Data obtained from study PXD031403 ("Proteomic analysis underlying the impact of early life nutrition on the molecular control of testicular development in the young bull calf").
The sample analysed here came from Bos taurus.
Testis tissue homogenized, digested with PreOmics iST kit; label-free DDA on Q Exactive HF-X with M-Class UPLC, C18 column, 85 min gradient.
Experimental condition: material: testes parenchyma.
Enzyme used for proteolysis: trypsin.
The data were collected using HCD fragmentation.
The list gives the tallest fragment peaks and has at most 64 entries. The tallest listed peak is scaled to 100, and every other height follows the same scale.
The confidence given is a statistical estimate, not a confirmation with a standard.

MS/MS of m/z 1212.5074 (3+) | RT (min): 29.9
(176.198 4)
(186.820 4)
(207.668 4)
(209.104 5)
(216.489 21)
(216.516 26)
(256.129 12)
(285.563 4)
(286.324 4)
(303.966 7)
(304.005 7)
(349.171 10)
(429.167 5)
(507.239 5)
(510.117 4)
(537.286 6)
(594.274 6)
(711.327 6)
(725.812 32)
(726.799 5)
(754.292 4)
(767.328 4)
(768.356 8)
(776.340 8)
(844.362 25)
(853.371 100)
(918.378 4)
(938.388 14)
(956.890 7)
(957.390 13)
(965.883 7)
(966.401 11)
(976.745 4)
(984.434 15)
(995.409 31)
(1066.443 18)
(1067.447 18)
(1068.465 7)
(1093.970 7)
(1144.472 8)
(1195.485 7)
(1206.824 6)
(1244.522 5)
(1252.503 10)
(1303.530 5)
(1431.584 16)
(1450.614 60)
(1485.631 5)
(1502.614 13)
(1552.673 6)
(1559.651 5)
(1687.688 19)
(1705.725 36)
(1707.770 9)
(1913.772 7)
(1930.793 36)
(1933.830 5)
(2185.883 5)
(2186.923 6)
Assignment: AHTGLSSNSEC(cam)GTEAGQGGEPGTPTGEAGPSC(cam)SSASDK - secure
Elemental formula: C141H223N45O64S2
Matched intensity: 79%
Organism: Bos taurus
Neutral mass: 3634.500 Da
Assigned peaks:
209.104: b2
256.129: int PGT
349.171: y3
507.239: y5
594.274: y6
725.812: y15 2+
754.292: y7
767.328: y16-H2O 2+
768.356: b8
776.340: y16 2+
844.362: b17 2+
853.371: y18 2+
938.388: y9
956.890: b20-H2O 2+
957.390: b20-NH3 2+
965.883: b20 2+
966.401: y21-NH3 2+
984.434: b10
995.409: y10
1066.443: y11
1067.447: y23 2+
1093.970: y24-H2O 2+
1144.472: b11
1195.485: y12
1206.824: p-NH3 3+
1252.503: y13
1431.584: b14
1450.614: y15
1502.614: b15
1559.651: b16
1687.688: b17
1705.725: y18
1913.772: b20-NH3
1930.793: b20
2185.883: b23
2186.923: y24-H2O